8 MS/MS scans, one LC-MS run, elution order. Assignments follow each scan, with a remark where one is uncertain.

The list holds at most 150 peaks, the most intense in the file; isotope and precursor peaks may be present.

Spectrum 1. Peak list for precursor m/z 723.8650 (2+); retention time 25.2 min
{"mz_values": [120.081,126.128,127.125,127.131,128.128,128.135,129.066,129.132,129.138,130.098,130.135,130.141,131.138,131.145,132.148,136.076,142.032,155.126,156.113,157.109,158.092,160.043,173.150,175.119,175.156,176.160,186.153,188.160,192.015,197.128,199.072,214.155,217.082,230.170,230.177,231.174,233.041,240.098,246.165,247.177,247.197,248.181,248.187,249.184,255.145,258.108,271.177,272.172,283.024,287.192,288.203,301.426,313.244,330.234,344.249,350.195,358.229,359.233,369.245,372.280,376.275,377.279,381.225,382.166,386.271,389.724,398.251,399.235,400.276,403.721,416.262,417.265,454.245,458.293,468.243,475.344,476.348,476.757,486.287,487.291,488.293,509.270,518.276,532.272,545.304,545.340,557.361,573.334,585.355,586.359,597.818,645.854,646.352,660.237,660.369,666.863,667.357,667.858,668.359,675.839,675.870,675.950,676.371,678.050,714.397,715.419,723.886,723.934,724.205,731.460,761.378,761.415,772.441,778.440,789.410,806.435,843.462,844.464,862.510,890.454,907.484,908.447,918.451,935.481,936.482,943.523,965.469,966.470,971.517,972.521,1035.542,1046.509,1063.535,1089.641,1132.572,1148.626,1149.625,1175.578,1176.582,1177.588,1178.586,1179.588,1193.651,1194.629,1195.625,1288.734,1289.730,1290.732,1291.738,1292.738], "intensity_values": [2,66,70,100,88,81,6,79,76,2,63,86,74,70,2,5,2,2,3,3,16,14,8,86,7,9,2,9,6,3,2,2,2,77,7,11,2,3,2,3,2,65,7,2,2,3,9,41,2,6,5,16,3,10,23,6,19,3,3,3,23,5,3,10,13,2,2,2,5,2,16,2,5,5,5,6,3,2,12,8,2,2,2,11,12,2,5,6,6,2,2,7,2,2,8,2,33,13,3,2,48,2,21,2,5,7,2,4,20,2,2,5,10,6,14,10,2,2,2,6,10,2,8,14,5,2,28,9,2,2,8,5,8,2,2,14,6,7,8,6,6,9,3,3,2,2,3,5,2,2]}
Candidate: not identified

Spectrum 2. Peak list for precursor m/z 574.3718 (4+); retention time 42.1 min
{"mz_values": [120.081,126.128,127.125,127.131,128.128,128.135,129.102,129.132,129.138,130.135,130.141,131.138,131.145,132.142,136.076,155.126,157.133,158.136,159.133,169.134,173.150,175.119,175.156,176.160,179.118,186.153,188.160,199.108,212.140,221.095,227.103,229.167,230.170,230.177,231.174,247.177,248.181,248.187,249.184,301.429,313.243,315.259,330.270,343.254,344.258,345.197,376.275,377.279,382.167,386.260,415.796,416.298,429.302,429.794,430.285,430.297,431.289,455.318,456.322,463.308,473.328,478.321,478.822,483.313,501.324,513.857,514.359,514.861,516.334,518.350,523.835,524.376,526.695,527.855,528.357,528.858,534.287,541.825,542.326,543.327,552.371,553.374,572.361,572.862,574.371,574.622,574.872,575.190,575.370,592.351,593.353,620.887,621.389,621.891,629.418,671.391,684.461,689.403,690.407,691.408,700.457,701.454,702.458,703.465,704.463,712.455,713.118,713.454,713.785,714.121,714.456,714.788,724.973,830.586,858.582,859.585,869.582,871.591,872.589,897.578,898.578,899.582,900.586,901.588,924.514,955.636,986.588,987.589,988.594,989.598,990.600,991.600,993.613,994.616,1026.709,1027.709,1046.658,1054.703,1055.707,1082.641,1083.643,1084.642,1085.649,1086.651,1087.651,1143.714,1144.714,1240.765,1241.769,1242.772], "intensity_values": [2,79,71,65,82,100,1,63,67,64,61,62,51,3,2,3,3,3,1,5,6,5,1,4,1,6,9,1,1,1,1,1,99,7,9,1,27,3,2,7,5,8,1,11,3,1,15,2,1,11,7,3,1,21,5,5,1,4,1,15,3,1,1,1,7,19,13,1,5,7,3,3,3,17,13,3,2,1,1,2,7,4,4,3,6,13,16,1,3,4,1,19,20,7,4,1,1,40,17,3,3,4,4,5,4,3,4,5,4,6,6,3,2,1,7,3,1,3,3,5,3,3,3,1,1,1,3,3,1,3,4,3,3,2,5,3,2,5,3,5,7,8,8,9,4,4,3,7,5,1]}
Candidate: unassigned

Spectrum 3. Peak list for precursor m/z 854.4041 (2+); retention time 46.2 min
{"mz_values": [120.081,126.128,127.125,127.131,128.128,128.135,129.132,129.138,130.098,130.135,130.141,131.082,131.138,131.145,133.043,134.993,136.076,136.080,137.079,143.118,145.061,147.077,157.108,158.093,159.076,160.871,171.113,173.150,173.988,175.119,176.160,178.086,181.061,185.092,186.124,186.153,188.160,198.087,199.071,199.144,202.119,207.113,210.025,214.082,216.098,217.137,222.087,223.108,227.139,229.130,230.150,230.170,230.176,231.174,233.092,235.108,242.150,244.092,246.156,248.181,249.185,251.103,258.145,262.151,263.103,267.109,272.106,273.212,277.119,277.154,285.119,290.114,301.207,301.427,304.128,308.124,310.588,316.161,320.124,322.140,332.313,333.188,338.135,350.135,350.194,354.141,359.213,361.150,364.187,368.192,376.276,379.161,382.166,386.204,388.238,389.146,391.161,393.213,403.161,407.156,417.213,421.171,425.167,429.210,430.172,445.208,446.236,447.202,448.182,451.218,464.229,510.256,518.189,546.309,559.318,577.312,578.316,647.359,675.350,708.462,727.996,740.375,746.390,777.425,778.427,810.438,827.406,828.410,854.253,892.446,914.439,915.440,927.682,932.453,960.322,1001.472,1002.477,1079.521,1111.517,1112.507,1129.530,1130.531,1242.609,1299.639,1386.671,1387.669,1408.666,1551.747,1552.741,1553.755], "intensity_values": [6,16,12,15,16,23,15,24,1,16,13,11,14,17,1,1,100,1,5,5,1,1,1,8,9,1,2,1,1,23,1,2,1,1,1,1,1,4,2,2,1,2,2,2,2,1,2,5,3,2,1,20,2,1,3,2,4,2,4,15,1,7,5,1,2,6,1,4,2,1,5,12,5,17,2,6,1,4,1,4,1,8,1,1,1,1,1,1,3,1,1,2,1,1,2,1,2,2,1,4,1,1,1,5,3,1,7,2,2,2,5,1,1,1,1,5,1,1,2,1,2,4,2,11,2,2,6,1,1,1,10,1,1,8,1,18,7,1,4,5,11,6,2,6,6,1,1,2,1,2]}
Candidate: no confident match

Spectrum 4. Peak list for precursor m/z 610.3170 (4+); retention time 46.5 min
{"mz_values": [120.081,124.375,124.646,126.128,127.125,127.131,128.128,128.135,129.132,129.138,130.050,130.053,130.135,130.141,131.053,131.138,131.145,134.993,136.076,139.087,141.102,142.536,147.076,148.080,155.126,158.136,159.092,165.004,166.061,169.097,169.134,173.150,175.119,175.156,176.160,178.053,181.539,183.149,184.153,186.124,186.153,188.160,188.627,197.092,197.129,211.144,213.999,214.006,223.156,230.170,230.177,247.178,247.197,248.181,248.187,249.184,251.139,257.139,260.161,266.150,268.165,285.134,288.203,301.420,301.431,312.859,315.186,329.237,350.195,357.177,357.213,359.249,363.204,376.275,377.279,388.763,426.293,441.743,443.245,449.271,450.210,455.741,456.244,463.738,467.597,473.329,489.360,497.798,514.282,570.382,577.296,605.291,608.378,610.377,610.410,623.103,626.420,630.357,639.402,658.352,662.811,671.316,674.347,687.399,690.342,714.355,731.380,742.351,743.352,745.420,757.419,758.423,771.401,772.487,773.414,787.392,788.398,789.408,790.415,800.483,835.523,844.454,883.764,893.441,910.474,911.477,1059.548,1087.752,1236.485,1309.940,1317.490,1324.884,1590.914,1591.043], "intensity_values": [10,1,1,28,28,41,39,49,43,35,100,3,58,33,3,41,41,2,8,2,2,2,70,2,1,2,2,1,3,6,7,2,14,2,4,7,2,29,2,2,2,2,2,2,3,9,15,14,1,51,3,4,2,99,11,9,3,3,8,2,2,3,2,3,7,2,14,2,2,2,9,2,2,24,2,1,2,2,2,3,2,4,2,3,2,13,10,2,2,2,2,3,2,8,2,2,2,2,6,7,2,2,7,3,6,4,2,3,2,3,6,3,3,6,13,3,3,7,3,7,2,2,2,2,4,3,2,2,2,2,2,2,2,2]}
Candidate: none found

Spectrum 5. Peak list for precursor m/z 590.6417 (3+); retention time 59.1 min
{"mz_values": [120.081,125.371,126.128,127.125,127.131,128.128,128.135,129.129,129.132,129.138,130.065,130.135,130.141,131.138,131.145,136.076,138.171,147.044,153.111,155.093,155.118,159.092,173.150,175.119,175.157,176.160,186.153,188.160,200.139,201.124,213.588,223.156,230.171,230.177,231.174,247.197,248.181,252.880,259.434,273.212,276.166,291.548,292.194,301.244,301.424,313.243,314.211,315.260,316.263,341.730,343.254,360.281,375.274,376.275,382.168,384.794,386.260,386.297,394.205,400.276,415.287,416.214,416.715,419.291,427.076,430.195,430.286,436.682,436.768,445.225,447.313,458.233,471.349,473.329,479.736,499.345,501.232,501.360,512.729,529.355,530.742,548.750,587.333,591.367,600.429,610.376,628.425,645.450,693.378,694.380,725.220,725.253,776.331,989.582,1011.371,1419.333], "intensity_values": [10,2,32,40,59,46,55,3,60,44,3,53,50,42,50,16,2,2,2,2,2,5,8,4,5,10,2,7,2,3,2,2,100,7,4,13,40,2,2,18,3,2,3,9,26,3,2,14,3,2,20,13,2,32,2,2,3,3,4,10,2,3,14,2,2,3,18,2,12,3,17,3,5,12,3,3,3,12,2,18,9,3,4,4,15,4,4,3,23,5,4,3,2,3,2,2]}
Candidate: unknown

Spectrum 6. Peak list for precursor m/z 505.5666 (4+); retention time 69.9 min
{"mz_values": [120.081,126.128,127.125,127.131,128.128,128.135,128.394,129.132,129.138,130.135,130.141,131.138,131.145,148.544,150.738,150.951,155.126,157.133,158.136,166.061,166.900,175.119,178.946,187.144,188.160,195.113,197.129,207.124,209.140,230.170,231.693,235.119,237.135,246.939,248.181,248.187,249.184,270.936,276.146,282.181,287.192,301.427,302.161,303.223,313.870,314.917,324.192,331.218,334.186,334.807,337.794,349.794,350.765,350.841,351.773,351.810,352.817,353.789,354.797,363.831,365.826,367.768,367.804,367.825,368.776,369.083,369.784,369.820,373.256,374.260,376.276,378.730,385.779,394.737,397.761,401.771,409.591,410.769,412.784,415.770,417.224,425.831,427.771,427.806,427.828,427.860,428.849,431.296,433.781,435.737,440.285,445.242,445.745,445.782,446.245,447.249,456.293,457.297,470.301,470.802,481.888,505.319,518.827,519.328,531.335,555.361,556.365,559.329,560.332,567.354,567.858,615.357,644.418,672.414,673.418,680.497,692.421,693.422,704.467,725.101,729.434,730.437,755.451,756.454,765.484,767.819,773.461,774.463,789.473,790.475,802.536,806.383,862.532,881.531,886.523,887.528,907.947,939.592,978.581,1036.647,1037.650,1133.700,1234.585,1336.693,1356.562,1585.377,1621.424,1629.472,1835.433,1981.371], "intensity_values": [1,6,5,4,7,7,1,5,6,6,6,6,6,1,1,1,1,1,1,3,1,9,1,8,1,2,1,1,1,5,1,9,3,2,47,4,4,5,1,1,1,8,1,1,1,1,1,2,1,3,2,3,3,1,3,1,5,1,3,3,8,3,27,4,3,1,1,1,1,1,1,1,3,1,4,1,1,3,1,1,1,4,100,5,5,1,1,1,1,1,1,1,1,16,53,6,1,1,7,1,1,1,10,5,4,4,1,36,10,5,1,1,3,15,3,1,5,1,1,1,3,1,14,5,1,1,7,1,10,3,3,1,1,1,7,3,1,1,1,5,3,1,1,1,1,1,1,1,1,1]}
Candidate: unassigned

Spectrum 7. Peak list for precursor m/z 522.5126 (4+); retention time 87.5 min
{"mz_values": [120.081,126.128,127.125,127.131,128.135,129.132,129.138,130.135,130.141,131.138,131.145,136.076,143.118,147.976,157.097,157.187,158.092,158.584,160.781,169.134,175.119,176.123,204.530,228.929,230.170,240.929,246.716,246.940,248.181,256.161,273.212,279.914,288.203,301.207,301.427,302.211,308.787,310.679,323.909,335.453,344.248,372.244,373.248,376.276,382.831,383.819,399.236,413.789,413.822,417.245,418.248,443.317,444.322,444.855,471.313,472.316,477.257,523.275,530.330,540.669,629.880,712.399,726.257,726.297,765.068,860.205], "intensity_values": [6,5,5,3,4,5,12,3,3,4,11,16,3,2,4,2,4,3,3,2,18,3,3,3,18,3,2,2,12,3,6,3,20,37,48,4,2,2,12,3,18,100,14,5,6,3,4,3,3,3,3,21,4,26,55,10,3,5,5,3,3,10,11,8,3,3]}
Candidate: none found

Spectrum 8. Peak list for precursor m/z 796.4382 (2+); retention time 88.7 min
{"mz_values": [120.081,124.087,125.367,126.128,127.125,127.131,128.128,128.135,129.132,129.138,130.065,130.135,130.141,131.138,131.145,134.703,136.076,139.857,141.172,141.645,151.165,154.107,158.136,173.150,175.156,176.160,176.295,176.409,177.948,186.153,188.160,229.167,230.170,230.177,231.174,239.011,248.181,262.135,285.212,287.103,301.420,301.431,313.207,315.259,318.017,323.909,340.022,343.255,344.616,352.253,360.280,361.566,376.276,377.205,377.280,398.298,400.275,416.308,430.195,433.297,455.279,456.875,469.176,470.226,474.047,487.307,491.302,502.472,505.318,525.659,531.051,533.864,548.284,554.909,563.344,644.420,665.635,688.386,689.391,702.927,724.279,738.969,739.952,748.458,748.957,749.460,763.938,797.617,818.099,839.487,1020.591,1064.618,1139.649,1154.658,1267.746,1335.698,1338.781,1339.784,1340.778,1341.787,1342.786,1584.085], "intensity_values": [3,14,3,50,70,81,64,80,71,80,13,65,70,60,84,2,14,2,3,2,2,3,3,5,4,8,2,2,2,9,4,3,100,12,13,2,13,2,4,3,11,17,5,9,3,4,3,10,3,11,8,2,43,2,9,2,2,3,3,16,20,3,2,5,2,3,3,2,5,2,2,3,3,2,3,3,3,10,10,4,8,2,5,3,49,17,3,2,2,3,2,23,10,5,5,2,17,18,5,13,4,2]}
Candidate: none found

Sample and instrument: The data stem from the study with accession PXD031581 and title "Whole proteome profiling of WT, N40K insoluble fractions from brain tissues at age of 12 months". Organism of origin: Mus musculus. Experimental condition: run type: fraction series; material: hippocampus; time: 12 months of age; extract: RIPA-insoluble fraction (8 M urea, 2% SDS); tmt mix: wild type and N40K transgenic; fraction: 33. Digestion of the proteins employed trypsin. Fragment spectra were generated by HCD and measured on Q Exactive HF.